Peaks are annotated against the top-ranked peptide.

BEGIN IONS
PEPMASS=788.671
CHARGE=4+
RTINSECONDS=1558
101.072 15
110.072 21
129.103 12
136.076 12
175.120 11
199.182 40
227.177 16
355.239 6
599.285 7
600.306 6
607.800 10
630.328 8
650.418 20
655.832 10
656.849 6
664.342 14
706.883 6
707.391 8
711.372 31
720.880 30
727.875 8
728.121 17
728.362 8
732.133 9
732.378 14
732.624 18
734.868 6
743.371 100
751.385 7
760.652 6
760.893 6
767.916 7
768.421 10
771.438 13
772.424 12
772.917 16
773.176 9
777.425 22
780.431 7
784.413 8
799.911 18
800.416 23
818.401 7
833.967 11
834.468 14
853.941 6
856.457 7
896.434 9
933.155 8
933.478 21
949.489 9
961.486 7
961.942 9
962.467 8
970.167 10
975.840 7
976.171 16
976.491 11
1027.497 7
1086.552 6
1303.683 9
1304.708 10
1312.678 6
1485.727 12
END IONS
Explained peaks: 101.072 [immonium Q] | 110.072 [immonium H] | 136.076 [immonium Y] | 175.120 [y1] | 199.182 [a2] | 227.177 [b2] | 355.239 [b3] | 630.328 [y11²⁺] | 650.418 [y5] | 711.372 [y13-CH4SO²⁺] | 720.880 [b13²⁺] | 734.868 [y13-NH3²⁺] | 743.371 [y13²⁺] | 767.916 [y14-CH4SO²⁺] | 768.421 [b14-H2O²⁺] | 777.425 [b14²⁺] | 780.431 [y6-NH3] | 784.413 [p-NH3⁴⁺] | 799.911 [y14²⁺] | 800.416 [y14²⁺ isotope] | 833.967 [b15²⁺] | 834.468 [b15²⁺ isotope] | 856.457 [y15²⁺] | 933.155 [y25³⁺] | 975.840 [y26³⁺] | 976.171 [y26³⁺ isotope] | 1303.683 [b12] | 1485.727 [y13]
Proposed peptides: {"LIQGGETKEYLAHLIPEGGYNAM(ox)PKLHR": "90%"}
Elemental formula: C141H223N39O41S
Theoretical neutral mass: 3150.6284 Da
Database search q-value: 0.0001
Organism: Acididesulfobacillus acetoxydans
Order not fixed by the main ion series: G4-A12, P16-E17, G18-M23, P24-H27

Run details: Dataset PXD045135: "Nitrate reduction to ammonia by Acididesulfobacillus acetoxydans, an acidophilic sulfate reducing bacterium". The sample was sourced from Acididesulfobacillus acetoxydans. Conditions of this sample: strain: DSM 29876; material: cells; medium: anoxic basal medium with glycerol and yeast extract; time: mid-exponential phase; treatment: sulfate as electron acceptor (20 mM sulfate). Proteins were subjected to digestion with trypsin. The spectra come from Orbitrap Exploris 480, and fragmentation was by HCD.